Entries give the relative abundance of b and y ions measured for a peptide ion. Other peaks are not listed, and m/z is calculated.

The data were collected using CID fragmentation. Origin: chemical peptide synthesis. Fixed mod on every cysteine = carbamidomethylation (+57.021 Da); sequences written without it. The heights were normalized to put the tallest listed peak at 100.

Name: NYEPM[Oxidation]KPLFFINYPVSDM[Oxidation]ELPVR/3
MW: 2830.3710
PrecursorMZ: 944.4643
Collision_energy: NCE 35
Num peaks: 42
278.114 2 b2
371.240 27 y3
407.156 8 b3
484.324 7 y4
579.795 39 y10^2+
613.367 3 y5
642.310 5 b10^2+
651.244 3 b5
661.326 16 y11^2+
698.852 3 b11^2+
718.348 5 y12^2+
755.874 8 b12^2+
760.402 4 y6
774.890 3 y13^2+
779.339 4 b6
837.405 79 b13^2+
848.424 4 y14^2+
875.429 8 y7
876.392 4 b7
885.932 4 b14^2+
935.466 5 b15^2+
962.461 21 y8
978.500 2 y16^2+
989.476 2 b8
1027.027 2 y17^2+
1036.495 4 b17^2+
1061.530 6 y9
1110.013 1 b18^2+
1136.544 5 b9
1158.582 100 y10
1174.534 10 b19^2+
1213.118 30 y20^2+
1231.076 61 b20^2+
1277.640 4 y21^2+
1283.613 6 b10
1321.646 12 y11
1329.137 9 b22^2+
1396.697 4 b11
1435.689 10 y12
1510.740 5 b12
1548.773 1 y13
1673.803 10 b13

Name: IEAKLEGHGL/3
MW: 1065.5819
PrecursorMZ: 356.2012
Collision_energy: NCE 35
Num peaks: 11
189.123 2 y2
243.134 15 b2
313.169 2 y6^2+
377.216 2 y7^2+
383.204 3 y4
412.735 100 y8^2+
439.740 3 b8^2+
468.251 58 b9^2+
477.256 89 y9^2+
512.246 2 y5
625.330 3 y6

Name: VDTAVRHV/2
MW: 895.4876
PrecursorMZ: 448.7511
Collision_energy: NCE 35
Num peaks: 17
215.103 13 b2
255.145 6 y2
255.661 1 y4^2+
291.180 2 y5^2+
316.150 8 b3
341.703 100 y6^2+
387.187 7 b4
390.212 36 b7^2+
399.217 68 y7^2+
411.246 18 y3
486.256 2 b5
510.315 30 y4
581.352 18 y5
642.357 9 b6
682.399 29 y6
779.416 6 b7
797.426 7 y7

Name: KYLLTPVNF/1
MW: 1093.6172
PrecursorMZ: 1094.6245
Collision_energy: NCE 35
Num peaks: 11
405.250 2 b3
476.250 41 y4
518.334 8 b4
577.298 26 y5
619.381 100 b5
690.382 5 y6
716.434 4 b6
803.466 5 y7
815.503 30 b7
929.545 41 b8
966.529 12 y8

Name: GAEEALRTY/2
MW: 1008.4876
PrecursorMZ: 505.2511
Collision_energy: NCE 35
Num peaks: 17
182.081 26 y1
258.108 6 b3
283.129 77 y2
312.179 2 y5^2+
364.190 2 b7^2+
387.151 12 b4
414.714 12 b8^2+
439.230 62 y3
441.222 16 y7^2+
458.188 27 b5
552.314 50 y4
571.272 36 b6
623.351 28 y5
727.373 100 b7
752.394 18 y6
828.421 45 b8
881.436 3 y7

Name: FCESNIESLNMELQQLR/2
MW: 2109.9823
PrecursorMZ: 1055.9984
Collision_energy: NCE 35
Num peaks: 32
308.106 2 b2
416.262 22 y3
437.149 6 b3
524.181 4 b4
544.320 38 y4
572.811 3 y9^2+
638.224 6 b5
657.404 48 y5
737.390 2 y12^2+
751.308 32 b6
786.447 54 y6
837.928 2 y14^2+
880.351 20 b7
917.487 41 y7
967.383 6 b8
982.464 3 y16^2+
1031.530 100 y8
1080.467 19 b9
1144.614 29 y9
1194.510 12 b10
1231.646 86 y10
1325.550 16 b11
1360.689 98 y11
1454.593 10 b12
1473.773 17 y12
1567.677 14 b13
1587.816 7 y13
1674.848 9 y14
1695.735 8 b14
1803.891 4 y15
1823.794 3 b15
1936.878 8 b16

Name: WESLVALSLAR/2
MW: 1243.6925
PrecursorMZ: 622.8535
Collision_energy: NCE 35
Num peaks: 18
246.156 6 y2
316.129 35 b2
359.240 14 y3
403.161 9 b3
446.272 43 y4
516.245 7 b4
559.356 27 y5
615.314 15 b5
630.393 67 y6
686.351 10 b6
729.462 47 y7
799.435 19 b7
842.546 14 y8
886.467 6 b8
929.578 100 y9
999.551 4 b9
1058.620 4 y10
1070.588 4 b10

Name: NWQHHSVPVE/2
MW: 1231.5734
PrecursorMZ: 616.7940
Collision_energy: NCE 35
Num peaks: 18
247.129 3 y2
301.130 1 b2
344.182 72 y3
429.188 2 b3
443.250 4 y4
445.207 7 b7^2+
493.733 17 b8^2+
530.282 3 y5
543.267 58 b9^2+
559.773 3 y9^2+
566.247 3 b4
667.341 2 y6
703.306 4 b5
790.338 4 b6
804.400 4 y7
889.406 100 b7
932.458 4 y8
1085.528 2 b9

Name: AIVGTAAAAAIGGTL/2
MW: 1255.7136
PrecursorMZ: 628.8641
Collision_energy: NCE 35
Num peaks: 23
185.128 3 b2
233.150 3 y2
284.197 26 b3
341.218 10 b4
347.193 6 y4
442.266 21 b5
460.277 13 y5
513.303 18 b6
531.314 23 y6
584.340 21 b7
602.351 35 y7
655.377 23 b8
673.388 17 y8
726.414 19 b9
744.425 10 y9
797.452 17 b10
815.462 8 y10
910.536 30 b11
967.557 5 b12
973.531 100 y12
1024.579 4 b13
1072.600 3 y13
1125.626 6 b14

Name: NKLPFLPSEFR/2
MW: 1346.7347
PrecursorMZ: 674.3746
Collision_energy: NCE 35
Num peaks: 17
243.145 8 b2
322.187 2 y2
356.229 24 b3
357.221 4 b6^2+
496.764 1 y8^2+
553.306 6 y9^2+
587.319 2 b10^2+
600.350 2 b5
617.353 3 y10^2+
635.315 10 y5
713.434 7 b6
748.399 2 y6
895.467 2 y7
992.520 100 y8
1026.562 1 b9
1105.604 16 y9
1173.630 2 b10

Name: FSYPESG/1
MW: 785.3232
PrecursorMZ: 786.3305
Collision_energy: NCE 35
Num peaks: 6
389.167 100 y4
495.224 2 b4
552.230 36 y5
624.266 13 b5
639.262 1 y6
711.298 18 b6

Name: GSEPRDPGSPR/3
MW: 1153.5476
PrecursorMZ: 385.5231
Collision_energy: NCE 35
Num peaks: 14
145.061 7 b2
257.143 16 y5^2+
272.172 2 y2
274.103 6 b3
321.646 4 b6^2+
359.204 2 y3
370.172 2 b7^2+
398.683 1 b8^2+
416.225 2 y4
441.233 100 y8^2+
442.199 39 b9^2+
505.754 42 y9^2+
513.278 5 y5
642.284 4 b6